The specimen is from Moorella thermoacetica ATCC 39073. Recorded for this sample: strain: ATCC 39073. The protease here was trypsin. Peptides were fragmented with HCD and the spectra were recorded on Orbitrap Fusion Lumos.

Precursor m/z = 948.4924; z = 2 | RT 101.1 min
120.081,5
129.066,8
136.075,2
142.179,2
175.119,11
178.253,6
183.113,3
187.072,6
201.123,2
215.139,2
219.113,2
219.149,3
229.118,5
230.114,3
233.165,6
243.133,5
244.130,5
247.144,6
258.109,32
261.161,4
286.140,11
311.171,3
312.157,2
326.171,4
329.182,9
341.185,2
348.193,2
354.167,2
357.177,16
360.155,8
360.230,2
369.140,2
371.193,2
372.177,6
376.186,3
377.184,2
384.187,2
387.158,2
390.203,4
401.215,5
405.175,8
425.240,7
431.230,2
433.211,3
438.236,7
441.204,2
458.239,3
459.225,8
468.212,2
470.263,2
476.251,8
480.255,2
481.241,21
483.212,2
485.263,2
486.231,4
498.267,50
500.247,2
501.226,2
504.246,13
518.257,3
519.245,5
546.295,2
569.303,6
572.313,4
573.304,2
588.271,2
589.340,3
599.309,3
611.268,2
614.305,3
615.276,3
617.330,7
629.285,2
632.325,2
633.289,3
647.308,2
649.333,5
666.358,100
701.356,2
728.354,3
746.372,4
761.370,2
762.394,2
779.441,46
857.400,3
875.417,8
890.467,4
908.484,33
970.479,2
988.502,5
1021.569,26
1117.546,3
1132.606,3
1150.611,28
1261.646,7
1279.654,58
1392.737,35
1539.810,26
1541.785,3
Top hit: AGEVFIEELELPAPPER [99%]
Precursor error: +1.4 ppm; Backbone bonds with an ion: 14 of 16; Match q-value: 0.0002; Termini: one end was not made by the enzyme; Order taken from the database: A1-G2, P15-E16
Peak labels: 175.119: y1 | 401.215: y3 | 498.267: y4 | 569.303: y5 | 666.358: y6 | 779.441: y7 | 908.484: y8 | 1021.569: y9 | 1150.611: y10 | 1279.654: y11 | 1392.737: y12 | 1539.810: y13 | 129.066: b2 | 258.109: b3 | 357.177: b4 | 504.246: b5 | 617.330: b6 | 746.372: b7 | 875.417: b8 | 988.502: b9 | 1117.546: b10 | 384.187: y3-17 | 480.255: y4-18 | 481.241: y4-17 | 649.333: y6-17 | 890.467: y8-18 | 1132.606: y10-18 | 1261.646: y11-18 | 486.231: b5-18 | 857.400: b8-18 | 230.114: a3 | 329.182: a4 | 476.251: a5 | 589.340: a6 | 187.072: GE internal | 201.123: EV-28 internal | 215.139: IE-28 internal | 219.149: VF-28 internal | 229.118: EV internal | 233.165: FI-28 internal | 243.133: IE internal | 247.144: VF internal | 261.161: FI internal | 286.140: GEV internal | 354.167: IEE-18 internal | 360.230: VFI internal | 372.177: IEE internal | 376.186: EVF internal | 390.203: FIE internal | 433.211: GEVF internal | 485.263: IEEL internal | 519.245: FIEE internal | 120.081: imm F